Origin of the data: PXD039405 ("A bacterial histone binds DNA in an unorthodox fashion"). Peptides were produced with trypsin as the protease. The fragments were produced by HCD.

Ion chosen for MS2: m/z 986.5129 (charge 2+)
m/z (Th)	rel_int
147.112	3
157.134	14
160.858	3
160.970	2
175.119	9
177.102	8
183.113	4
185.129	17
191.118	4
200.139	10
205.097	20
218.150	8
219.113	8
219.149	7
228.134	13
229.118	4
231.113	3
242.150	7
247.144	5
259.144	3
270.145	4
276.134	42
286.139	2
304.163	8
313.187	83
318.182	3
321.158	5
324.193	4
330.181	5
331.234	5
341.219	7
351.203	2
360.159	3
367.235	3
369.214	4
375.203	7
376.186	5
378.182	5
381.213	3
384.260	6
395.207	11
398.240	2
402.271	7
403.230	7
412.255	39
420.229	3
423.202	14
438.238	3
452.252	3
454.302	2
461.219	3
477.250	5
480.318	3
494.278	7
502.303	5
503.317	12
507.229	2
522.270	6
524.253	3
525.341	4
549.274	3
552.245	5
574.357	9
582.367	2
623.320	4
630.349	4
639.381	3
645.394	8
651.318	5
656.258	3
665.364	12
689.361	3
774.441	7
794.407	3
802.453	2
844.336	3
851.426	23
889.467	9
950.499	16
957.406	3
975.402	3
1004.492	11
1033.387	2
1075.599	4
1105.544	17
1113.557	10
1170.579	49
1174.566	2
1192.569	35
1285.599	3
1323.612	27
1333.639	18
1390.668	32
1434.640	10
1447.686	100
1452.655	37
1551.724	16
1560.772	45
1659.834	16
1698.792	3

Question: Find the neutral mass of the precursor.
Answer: That works out to 1971.011 Da: (m/z − 1.00728) × 2.

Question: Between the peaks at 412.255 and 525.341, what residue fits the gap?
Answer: Delta = 113.086; match: leucine or isoleucine (L/I) (residue mass 113.084).

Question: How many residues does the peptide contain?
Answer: The peptide has 18 residues.

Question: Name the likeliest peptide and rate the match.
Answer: AIQVLGGYGYVGEYVVER
Posterior probability: 99%
Not ruled out: nothing close

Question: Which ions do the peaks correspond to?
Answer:
175.12	y1+
304.16	y2+
403.23	y3+
502.30	y4+
665.36	y5+
794.41	y6+
851.43	y7+
950.50	y8+
1113.56	y9+
1170.58	y10+
1333.64	y11+
1390.67	y12+
1447.69	y13+
1560.77	y14+
1659.83	y15+
185.13	b2+
313.19	b3+
412.26	b4+
525.34	b5+
582.37	b6+
639.38	b7+
802.45	b8+
157.13	a2+
384.26	a4+
200.14	internal QV-CO
228.13	internal QV
229.12	internal VE
242.15	internal IQ
286.14	internal VGE
341.22	internal IQV
398.24	internal QVLG
454.30	internal IQVL
Probable second peptide in the scan: GFAFVEMSTDDEAATAIAK [z=2] - y1+ 147.11, b2+ 205.10, y2+ 218.15, b3+ 276.13, y3+ 331.23, y4+ 402.27, b4+ 423.20, y5+ 503.32, b5+ 522.27, y6+ 574.36, y7+ 645.39, b6+ 651.32, y8+ 774.44, y9+ 889.47, y10+ 1004.49, y11+ 1105.54, y12+ 1192.57, y13+ 1323.61, y14+ 1452.66, y15+ 1551.72, y16+ 1698.79